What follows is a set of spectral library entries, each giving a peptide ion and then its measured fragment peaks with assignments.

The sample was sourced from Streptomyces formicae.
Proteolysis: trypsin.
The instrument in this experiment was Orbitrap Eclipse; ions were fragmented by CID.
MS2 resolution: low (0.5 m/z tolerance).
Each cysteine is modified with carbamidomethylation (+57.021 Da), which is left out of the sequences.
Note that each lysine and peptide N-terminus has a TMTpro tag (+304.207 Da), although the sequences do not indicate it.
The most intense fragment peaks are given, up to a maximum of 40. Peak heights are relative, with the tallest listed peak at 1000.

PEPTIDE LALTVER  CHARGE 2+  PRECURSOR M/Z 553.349
{175.12, 188} y1
{253.06, 159}
{269.08, 80}
{287.09, 89} y2-NH3
{325.05, 221}
{326.12, 362}
{328.18, 703}
{392.76, 121}
{418.28, 237} b1
{425.06, 117}
{427.16, 125}
{428.16, 107}
{489.32, 121} b2
{517.99, 104}
{531.20, 205}
{532.31, 89}
{535.16, 77}
{544.37, 344} prec-H2O++
{602.38, 228} b3
{617.33, 68} y5
{685.43, 128} b4-H2O
{688.40, 332} y6
{703.45, 250} b4
{784.49, 101} b5-H2O
{801.46, 72}
{802.51, 228} b5
{876.58, 163}
{931.60, 767} b6
{944.54, 324}
{945.55, 1000}
{946.48, 287}
{947.48, 368}
{948.55, 788}
{949.53, 517}
{950.56, 659}
{951.57, 587}
{973.48, 70}
{974.52, 76}
{975.51, 77}
{979.50, 77}
Reliability: confident

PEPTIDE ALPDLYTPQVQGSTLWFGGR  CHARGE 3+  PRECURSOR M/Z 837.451
{436.21, 429} y4
{453.21, 143}
{489.32, 184} b2
{539.83, 258} b7++
{540.31, 178}
{622.31, 517} y5
{623.35, 220} y5 isotope
{701.35, 137} b4
{701.82, 248} b10++
{702.45, 334}
{716.86, 528} y13++
{717.46, 1000}
{735.32, 146} y6
{757.35, 160}
{767.36, 194} y14++
{767.94, 257}
{785.35, 129} b12-H2O++
{794.84, 178} b12++
{802.72, 238}
{814.49, 281} b5
{825.77, 176}
{879.90, 147}
{935.94, 482} b15-H2O++
{936.46, 756}
{937.01, 382}
{945.41, 139} b15++
{977.56, 416} b6
{978.56, 171} b6 isotope
{980.46, 350} y9
{981.51, 238} y9 isotope
{1038.55, 667} b16++
{1039.02, 163}
{1078.63, 992} b7
{1079.58, 755} b7 isotope
{1108.55, 267} y10
{1109.52, 203} y10 isotope
{1112.08, 292} b17++
{1112.56, 156}
{1432.67, 188} y13
{1433.69, 273}
Reliability: confident